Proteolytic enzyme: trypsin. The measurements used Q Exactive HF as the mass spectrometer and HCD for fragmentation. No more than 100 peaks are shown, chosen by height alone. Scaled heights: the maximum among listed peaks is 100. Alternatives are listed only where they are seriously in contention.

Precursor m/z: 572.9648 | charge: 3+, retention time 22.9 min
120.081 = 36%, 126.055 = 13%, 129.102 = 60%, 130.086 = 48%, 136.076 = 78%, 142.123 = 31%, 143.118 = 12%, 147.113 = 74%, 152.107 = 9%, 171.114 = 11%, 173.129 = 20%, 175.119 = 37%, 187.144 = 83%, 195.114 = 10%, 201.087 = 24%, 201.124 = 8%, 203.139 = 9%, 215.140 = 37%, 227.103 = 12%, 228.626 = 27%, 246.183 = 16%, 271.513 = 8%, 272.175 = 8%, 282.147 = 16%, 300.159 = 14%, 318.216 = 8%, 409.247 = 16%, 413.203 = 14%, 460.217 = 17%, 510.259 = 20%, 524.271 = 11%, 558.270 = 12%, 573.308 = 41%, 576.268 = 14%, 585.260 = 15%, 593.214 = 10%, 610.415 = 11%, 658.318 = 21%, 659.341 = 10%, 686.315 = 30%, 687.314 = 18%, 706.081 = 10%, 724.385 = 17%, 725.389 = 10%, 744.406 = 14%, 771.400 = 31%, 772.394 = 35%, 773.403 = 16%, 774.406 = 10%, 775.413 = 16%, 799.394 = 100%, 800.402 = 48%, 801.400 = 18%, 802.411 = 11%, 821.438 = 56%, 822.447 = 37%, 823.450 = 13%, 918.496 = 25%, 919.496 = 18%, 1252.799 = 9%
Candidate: ITSRDPEPPSIDYVK (confidence 99%)
Modified residues: none | Calculated mass: 1715.8730 Da | Mass error: -0.3 ppm | Matched intensity: 63% | Backbone bonds with an ion: 8 of 14 | Order taken from the database: I1-T2, S3-E7, S10-I11
Identified fragments:
129.102 y1-18
130.086 y1-17
136.076 Imm-Y
147.113 y1
173.129 internal-SI-28
187.144 a2
195.114 internal-PP
201.124 internal-SI
215.140 b2
227.103 internal-PE
246.183 y2
282.147 internal-PPS
409.247 y3
413.203 internal-PSID
460.217 internal-TSRD
510.259 internal-PPSID
524.271 y4
576.268 internal-PSIDY
724.385 y6
725.389 y6 iso1
771.400 a7
799.394 b7
800.402 b7 iso1
801.400 b7 iso2
821.438 y7
822.447 y7 iso1
823.450 y7 iso2
918.496 y8
919.496 y8 iso1